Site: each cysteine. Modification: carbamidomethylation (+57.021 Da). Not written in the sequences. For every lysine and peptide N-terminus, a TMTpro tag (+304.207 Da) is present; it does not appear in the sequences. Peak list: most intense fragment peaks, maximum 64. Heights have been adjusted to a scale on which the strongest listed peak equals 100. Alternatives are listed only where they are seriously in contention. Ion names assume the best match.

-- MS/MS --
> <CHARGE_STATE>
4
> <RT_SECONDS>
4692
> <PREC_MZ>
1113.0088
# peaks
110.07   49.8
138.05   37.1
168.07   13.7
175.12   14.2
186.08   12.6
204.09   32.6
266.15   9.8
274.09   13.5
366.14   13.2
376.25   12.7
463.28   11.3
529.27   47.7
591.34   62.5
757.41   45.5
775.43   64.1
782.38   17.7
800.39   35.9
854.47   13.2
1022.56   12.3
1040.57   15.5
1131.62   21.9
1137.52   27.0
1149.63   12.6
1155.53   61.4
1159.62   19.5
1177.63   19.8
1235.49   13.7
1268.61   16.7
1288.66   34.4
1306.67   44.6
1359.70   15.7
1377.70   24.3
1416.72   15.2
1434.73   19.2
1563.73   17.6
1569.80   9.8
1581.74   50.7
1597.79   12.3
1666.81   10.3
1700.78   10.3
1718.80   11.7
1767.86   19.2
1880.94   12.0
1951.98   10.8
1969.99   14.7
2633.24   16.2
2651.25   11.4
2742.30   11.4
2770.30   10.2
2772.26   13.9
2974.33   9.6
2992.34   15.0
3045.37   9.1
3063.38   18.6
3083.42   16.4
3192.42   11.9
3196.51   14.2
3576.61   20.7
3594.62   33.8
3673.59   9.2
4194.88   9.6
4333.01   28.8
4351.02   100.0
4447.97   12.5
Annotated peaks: y1 175.12; y4 529.27; y7 800.39; y10 1155.53; y11 1268.61; y14 1581.74; y15 1718.80; b1 376.25; b2 463.28; b3 591.34; b5 775.43; b8 1040.57; b9 1177.63; b10 1306.67; b11 1377.70; b12 1434.73; b13 1597.79; b17 1969.99; y7-H2O 782.38; y10-H2O 1137.52; y14-H2O 1563.73; y15-H2O 1700.78; y27-H3PO4 2974.33; y28-H3PO4 3045.37; y33-H3PO4 3576.61; b5-H2O 757.41; b6-H2O 854.47; b8-H2O 1022.56; b9-H2O 1159.62; b10-H2O 1288.66; b11-H2O 1359.70; b12-H2O 1416.72; b14-H2O 1666.81; b15-H2O 1767.86; b16-H2O 1880.94; b17-H2O 1951.98; b23-H3PO4 2633.24; b24-H3PO4 2770.30; b27-H3PO4 3083.42; b28-H3PO4 3196.51; a9 1149.63; a13 1569.80; int. PPA 266.15; imm H 110.07
Call: ASQPSPPAHEAGYSTLAQS[Phospho]YTSDHPSELPEEPSSPQER (very weak); or ASQPSPPAHEAGYS[Phospho]TLAQSYTSDHPSELPEEPSSPQER (very weak); or ASQPSPPAHEAGYSTLAQSYTS[Phospho]DHPSELPEEPSSPQER (very weak); or ASQPSPPAHEAGYSTLAQSYT[Phospho]SDHPSELPEEPSSPQER (very weak)
The site of the modification is ambiguous.
Protein match: Microtubule-associated protein 2 (Map2, P15146) | Location: 624-661 | Organism: Rattus norvegicus | Precursor neutral mass: 4448.006 Da

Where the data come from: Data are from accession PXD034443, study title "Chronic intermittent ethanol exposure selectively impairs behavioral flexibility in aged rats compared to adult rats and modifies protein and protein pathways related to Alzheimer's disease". The sample originates from Rattus norvegicus. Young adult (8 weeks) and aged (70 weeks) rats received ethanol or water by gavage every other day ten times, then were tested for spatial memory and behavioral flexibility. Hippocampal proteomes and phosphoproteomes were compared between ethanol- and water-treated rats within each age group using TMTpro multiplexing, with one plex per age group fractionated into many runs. Experimental condition: material: hippocampus; time: aged (70 weeks old at start); extract: phosphopeptide enrichment; tmt mix: ethanol gavage and water gavage rats; fraction: 4. The digest was prepared with trypsin. Recorded on Q Exactive HF.